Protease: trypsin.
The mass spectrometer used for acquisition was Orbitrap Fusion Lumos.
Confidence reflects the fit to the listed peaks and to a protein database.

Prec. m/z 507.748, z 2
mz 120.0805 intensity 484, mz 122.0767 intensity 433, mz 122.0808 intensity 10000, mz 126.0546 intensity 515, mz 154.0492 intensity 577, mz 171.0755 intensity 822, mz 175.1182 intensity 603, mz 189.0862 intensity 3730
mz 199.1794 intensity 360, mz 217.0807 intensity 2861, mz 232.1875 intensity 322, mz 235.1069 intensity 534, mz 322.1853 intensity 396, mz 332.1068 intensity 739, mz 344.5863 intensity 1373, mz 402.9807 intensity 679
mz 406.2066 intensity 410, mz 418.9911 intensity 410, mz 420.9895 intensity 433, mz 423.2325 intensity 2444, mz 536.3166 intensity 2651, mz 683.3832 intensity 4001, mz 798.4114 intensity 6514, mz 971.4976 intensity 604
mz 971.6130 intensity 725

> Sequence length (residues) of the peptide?
Peptide length = 8 residues.

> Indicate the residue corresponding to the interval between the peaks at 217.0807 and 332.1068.
The residue matching the gap of 115.0261 is aspartate (D), residue mass 115.0269.

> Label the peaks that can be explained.
175.1182: y1 +R; 322.1853: y2 +F; 423.2325: y3 +T; 536.3166: y4 +L; 683.3832: y5 +F; 798.4114: y6 +D; 217.0807: b2 +SE; 332.1068: b3 +D; 406.2066: y3-NH3; 189.0862: a2; 120.0805: imm F

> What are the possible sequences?
SEDFLTFR (almost certain, 99%)

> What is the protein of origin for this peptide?
DNA replication licensing factor MCM3 (SS50377_13305, V6M0N2), residues 91 to 98.